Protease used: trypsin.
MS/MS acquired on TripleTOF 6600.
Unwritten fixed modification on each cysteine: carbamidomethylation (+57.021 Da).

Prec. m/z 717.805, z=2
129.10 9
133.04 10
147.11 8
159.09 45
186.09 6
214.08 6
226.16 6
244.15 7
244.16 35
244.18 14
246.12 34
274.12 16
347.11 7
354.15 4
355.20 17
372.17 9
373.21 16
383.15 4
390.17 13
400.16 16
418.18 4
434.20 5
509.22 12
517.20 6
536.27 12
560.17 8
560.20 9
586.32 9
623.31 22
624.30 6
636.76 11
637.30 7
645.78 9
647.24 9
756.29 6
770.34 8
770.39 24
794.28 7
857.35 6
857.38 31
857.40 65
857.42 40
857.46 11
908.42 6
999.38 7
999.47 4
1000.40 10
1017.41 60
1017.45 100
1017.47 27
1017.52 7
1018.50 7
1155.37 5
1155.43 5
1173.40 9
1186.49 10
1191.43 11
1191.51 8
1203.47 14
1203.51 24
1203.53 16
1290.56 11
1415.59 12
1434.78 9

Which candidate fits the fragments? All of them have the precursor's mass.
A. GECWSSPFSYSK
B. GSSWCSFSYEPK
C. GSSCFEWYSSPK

Pick B, GSSWCSFSYEPK.

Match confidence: near certain, 99%
Fragment matches: y1-H2O at 129.10, immonium C(cam) at 133.04, y1 at 147.11, immonium W at 159.09, y2 at 244.16, y3-H2O at 355.20, y3 at 373.21, b4-H2O at 400.16, b4 at 418.18, y8^2 at 509.22, y4 at 536.27, b5-H2O at 560.20, y5 at 623.31, y10-H2O^2 at 636.76, y10^2 at 645.78, b6-H2O at 647.24, y6 at 770.39, b7-H2O at 794.28, y7 at 857.40, y8-NH3 at 1000.40, y8 at 1017.45, y9-NH3 at 1186.49, b10 at 1191.43, y9 at 1203.51, y10 at 1290.56